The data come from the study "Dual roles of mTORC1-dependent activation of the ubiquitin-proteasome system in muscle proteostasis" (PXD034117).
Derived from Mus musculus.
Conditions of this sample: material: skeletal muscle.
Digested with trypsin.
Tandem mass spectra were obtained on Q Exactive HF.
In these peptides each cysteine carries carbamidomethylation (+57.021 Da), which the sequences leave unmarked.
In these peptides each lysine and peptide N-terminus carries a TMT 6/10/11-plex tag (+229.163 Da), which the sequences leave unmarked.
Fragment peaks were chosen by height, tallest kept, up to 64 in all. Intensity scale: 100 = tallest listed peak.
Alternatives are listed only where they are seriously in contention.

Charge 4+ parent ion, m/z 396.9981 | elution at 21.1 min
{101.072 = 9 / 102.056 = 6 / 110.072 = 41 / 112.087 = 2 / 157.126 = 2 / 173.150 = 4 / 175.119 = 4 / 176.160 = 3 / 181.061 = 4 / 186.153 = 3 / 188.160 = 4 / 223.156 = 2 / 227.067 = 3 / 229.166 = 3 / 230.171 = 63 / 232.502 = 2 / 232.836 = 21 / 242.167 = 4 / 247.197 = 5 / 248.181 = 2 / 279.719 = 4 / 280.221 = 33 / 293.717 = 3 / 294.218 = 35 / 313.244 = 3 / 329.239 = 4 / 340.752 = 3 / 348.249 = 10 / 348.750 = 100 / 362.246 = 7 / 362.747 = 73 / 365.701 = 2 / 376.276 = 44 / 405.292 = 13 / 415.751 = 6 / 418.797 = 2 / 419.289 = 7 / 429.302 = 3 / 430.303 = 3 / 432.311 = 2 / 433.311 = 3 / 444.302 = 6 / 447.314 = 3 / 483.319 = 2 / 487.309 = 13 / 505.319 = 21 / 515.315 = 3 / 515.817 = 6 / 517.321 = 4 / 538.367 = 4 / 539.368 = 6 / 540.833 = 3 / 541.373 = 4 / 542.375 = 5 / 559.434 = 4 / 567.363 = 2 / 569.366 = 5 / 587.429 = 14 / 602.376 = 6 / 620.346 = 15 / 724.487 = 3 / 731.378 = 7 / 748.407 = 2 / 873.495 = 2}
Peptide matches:
1. KHIQDEK 99%
Modifications: only the fixed ones
Calculated mass: 1583.9604 Da
Error: +1.8 ppm
Share of listed intensity explained: 54%
Backbone bonds with an ion: 6 of 6
Protein: Branched-chain alpha-ketoacid dehydrogenase kinase (Bckdk, O55028)
Location: 178-184
Assigned peaks:
362.747 → b2++
230.171 → intact tag
376.276 → y1
110.072 → imm H
294.218 → b1++
505.319 → y2
620.346 → y3
587.429 → b1
487.309 → y2-H2O
101.072 → imm Q
419.289 → b3++
731.378 → y4-NH3
102.056 → imm E
559.434 → a1
242.167 → b2+++
724.487 → b2
540.833 → b5++
483.319 → b4++
748.407 → y4
365.701 → y4-H2O++